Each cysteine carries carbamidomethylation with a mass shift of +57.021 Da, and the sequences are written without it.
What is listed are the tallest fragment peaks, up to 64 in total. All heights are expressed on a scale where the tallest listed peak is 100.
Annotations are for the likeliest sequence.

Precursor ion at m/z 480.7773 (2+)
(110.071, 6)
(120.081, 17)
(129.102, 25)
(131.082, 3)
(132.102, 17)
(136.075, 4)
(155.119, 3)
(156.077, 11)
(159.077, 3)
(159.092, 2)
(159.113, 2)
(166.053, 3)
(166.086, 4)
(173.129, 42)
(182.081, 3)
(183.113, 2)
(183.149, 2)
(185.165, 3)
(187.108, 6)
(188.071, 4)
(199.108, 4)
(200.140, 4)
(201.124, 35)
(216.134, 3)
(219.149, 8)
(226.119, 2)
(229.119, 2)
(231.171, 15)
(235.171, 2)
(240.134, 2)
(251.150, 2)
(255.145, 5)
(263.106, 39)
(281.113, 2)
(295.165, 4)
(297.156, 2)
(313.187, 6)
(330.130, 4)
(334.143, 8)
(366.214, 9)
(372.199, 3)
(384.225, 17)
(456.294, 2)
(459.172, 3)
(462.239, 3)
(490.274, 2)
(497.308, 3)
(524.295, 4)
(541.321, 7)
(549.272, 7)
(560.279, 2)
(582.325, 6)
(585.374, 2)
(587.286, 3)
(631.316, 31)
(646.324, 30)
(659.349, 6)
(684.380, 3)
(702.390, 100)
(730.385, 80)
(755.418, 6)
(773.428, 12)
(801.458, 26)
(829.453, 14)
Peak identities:
132.102,y1 +L
231.171,y2 +V
159.077,b2 +AS
372.199,b4 +GR
631.316,b7 +TTG
730.385,b8 +V
829.453,b9 +V
131.082,a2
702.390,a8
801.458,a9
Interpretation: ASGRTTGVVL [0.99]
Mods: none
Formula: C40H73N13O14
Precursor error: +0.1 ppm
Explained intensity: 42%
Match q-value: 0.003
Measured neutral mass: 959.540 Da
Order taken from the database: A1-S2, G3-R4, T5-G7

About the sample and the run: The origin of the sample is Caenorhabditis elegans. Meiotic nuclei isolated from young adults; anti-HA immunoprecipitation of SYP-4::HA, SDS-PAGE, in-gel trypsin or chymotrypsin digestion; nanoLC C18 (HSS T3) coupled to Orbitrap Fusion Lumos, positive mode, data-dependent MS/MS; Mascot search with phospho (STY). Experimental condition: strain: syp-4::ha(ie29); gfp::cosa-1(meIs8); genotype: HA-tagged SYP-4, GFP-tagged COSA-1; material: meiotic nuclei from germline; time: young adult (48 hours after L1); medium: peptone-enriched nematode growth medium with E. coli OP50; treatment: bait: anti-HA antibody (SYP-4::HA); extract: anti-HA immunoprecipitation, in-gel digestion. The peptides come from proteins digested with chymotrypsin.